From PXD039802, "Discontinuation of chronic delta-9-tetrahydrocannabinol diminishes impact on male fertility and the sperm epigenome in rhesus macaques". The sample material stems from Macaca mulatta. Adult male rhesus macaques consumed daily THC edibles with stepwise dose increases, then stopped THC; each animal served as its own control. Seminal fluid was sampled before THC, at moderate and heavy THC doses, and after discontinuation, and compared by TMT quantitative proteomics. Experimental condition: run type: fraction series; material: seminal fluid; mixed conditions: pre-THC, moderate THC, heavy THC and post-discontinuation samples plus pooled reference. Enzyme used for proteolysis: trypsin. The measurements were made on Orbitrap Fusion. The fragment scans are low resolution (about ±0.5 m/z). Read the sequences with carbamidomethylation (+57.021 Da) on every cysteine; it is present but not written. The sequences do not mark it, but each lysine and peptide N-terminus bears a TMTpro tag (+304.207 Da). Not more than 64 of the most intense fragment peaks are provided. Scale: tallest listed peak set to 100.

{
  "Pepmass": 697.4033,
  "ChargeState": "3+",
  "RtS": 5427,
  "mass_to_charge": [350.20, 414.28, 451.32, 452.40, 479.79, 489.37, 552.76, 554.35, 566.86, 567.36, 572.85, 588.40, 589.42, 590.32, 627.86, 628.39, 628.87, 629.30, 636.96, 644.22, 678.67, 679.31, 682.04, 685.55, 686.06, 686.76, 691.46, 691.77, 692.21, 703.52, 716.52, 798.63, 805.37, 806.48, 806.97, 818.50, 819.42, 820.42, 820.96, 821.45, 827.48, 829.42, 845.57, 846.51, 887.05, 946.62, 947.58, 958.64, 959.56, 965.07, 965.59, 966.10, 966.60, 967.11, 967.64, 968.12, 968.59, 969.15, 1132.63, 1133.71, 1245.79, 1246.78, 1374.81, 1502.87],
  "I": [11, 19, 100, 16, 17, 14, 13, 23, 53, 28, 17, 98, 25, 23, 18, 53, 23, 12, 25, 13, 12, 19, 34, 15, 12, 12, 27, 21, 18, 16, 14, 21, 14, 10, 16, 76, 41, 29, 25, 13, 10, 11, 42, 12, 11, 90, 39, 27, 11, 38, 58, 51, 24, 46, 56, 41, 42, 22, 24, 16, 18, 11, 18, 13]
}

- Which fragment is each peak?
  - 451.32: y1 +K
- 588.40: y2 +H
- 716.52: y3 +Q
- 845.57: y4 +E
- 958.64: y5 +L
- 479.79: y5²⁺
- 572.85: y6²⁺ +W
- 636.96: y7²⁺ +Q
- 489.37: b2 +AL
- 703.52: b4 +TL
- 818.50: b5 +D
- 946.62: b6 +Q
- 1132.63: b7 +W
- 566.86: b7²⁺
- 1245.79: b8 +L
- 1374.81: b9 +E
- 1502.87: b10 +Q
- 827.48: y4-H2O
- 627.86: y7-H2O²⁺
- 685.55: y8-H2O²⁺ or b4-H2O
- 691.46: parent-H2O³⁺
- 452.40: y1 iso1
- 589.42: y2 iso1
- 819.42: b5 iso1
- 846.51: y4 iso1
- 947.58: b6 iso1
- 959.56: y5 iso1
- 1133.71: b7 iso1
- 1246.78: b8 iso1

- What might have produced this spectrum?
  ALTLDQWLEQHK
Assignment confidence: 0.99

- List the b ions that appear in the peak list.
  b2, b4, b5, b6, b7, b8, b9 and b10.

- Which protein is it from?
  NmrA-like family domain-containing protein 1 (NMRAL1, F7D894), residues 406 to 417; the same sequence is also encoded elsewhere (other genes: 1).